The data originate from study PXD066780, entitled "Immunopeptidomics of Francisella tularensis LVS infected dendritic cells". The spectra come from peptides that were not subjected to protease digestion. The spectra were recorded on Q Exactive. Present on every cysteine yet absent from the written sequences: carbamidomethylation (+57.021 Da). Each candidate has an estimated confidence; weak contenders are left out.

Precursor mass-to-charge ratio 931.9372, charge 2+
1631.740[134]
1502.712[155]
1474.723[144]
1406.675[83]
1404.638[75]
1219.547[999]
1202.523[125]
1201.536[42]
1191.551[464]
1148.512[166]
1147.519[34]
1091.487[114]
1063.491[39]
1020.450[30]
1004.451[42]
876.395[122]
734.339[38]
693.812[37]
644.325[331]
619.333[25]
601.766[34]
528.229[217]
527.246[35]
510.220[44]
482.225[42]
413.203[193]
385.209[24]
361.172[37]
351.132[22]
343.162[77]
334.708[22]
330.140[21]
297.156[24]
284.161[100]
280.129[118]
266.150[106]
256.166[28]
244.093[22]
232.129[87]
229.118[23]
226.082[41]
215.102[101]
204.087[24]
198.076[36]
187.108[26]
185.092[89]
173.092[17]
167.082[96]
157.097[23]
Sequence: TNNQDFRGSAGAPSVENV
Reliability: fairly high
Alternative assignments: n/a
Modified residues: none | Theoretical neutral mass: 1861.8555 Da | Explained intensity: 75% | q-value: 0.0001 | Source protein: Protein phosphatase 1A (Ppm1a, P49443) | Location: 80-97 | Organism: Mus musculus | Neutral mass: 1861.860 Da | Order not shown by the fragments: T1-N3, Q4-R7, G8-S9, P13-V15, N17-V18
Annotation: 232.13 -> y2, 361.17 -> y3, 644.33 -> y6, 330.14 -> b3, 876.40 -> b7, 1020.45 -> b9, 1091.49 -> b10, 1148.51 -> b11, 1219.55 -> b12, 1631.74 -> b16, 215.10 -> y2-17, 343.16 -> y3-18, 1201.54 -> b12-18, 1202.52 -> b12-17, 601.77 -> b12-17^2, 693.81 -> b14-17^2, 1063.49 -> a10, 1191.55 -> a12, 157.10 -> internal-PS-28, 167.08 -> internal-PS-18, 185.09 -> internal-PS, 187.11 -> internal-SV, 229.12 -> internal-VE, 244.09 -> internal-QD, 266.15 -> internal-PSV-18, 284.16 -> internal-PSV, 297.16 -> internal-AGAP, 413.20 -> internal-PSVE, 527.25 -> internal-PSVEN